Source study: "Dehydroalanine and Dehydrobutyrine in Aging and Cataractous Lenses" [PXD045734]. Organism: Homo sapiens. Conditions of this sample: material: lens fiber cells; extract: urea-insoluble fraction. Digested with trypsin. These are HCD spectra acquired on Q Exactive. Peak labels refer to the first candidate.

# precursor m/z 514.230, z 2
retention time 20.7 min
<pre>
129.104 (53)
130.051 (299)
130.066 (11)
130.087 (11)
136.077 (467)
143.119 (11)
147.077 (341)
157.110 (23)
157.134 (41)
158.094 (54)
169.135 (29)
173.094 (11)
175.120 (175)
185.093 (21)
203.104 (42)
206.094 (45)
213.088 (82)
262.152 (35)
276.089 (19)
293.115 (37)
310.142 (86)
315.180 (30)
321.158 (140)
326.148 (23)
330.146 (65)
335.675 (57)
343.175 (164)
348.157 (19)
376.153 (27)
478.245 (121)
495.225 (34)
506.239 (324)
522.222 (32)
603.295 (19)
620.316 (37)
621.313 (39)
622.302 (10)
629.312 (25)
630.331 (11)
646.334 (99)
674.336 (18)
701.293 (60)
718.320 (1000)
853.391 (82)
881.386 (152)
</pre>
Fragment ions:
147.077  y1
310.142  y2
522.222  y4
343.175  b3
506.239  b4
603.295  b5
718.320  b6
881.386  b7
130.051  y1-NH3
293.115  y2-NH3
326.148  b3-NH3
701.293  b6-NH3
315.180  a3
478.245  a4
853.391  a7
185.093  internal PD-CO
213.088  internal PD
376.153  internal YPD
136.077  Imm-Y
Rank 1: RGEYPDYQ - 99%
Modified residues: none | Chemical formula: C45H62N12O16 | Explained intensity: 75% | Cleavages seen: 5 of 7 | Neutral mass: 1026.445 Da | Peptide ends: one end was not made by the enzyme | Order not fixed by the main ion series: R1-E3